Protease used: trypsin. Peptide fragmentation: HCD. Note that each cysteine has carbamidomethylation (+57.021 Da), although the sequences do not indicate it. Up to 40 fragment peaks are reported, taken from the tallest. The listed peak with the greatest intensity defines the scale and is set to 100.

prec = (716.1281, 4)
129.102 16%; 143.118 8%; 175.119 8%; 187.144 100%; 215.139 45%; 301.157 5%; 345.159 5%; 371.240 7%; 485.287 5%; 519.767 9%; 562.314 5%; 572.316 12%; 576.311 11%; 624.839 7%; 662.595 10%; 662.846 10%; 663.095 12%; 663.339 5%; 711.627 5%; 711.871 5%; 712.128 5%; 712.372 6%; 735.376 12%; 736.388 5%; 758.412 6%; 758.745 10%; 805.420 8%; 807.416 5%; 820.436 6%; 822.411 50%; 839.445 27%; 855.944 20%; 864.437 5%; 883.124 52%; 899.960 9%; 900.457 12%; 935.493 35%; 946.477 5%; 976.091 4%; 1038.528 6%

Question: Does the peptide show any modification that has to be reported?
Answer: None to report.

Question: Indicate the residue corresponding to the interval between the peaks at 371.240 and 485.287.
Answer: A difference of 114.047 is observed; it matches asparagine (N), residue mass 114.043.

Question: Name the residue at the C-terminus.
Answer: R, that is, arginine.

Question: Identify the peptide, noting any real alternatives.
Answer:
  TLMGWGVRHITFVDNAKISYSNPVR - 0.99

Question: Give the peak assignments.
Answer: 175.12 (y1); 371.24 (y3); 485.29 (y4); 572.32 (y5); 735.38 (y6); 822.41 (y7); 935.49 (y8); 624.84 (y11^2); 805.42 (y14^2); 855.94 (y15^2); 758.41 (y20^3); 820.44 (y21^3); 839.45 (y22^3); 883.12 (y23^3); 662.60 (y23^4); 215.14 (b2); 1038.53 (b9); 519.77 (b9^2); 576.31 (b10^2); 807.42 (b14^2); 864.44 (b15^2); 899.96 (b16^2); 187.14 (a2); 711.63 (precursor-H2O^4); 711.87 (precursor-NH3^4); 662.85 (y23^4 13C); 663.10 (y23^4 13C2); 712.13 (precursor-NH3^4 13C); 758.75 (y20^3 13C); 900.46 (b16^2 13C)